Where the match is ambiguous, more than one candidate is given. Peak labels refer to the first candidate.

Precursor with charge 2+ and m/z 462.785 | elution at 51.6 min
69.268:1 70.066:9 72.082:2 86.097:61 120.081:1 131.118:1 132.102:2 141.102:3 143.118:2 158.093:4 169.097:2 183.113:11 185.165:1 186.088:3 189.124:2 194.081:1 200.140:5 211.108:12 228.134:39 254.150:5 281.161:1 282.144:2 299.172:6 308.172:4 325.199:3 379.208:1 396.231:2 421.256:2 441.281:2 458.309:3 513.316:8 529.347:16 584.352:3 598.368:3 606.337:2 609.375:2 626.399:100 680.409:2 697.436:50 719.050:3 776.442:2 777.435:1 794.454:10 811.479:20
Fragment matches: 70.066 = immonium P, 86.097 = immonium L/I, 132.102 = y1+, 141.102 = int. AP-CO, 158.093 = int. NA-CO, 169.097 = int. AP, 186.088 = int. NA, 189.124 = y2+, 200.140 = a2+, 211.108 = b2-NH3+, 228.134 = b2+, 281.161 = b3-H2O+, 282.144 = b3-NH3+, 299.172 = b3+, 325.199 = int. PAR, 441.281 = y4-NH3+, 458.309 = y4+, 529.347 = y5+, 606.337 = b6-NH3+, 609.375 = y6-NH3+, 626.399 = y6+, 680.409 = y7-NH3+, 697.436 = y7+, 776.442 = b8-NH3+, 794.454 = y8-NH3+, 811.479 = y8+
What it could be:
  LNAPARLGI (0.99)
Formula: C41H73N13O11
Intensity explained: 87%
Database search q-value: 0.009
Protein: Ameloblastin (AMBN, Q9NP70)

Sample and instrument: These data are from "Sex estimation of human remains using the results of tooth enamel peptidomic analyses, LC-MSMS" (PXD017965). The material is from Homo sapiens. Experimental condition: material: tooth enamel (archaeological remains). Proteolytic digestion was not part of the sample preparation. Measurements were performed with Q Exactive as the instrument.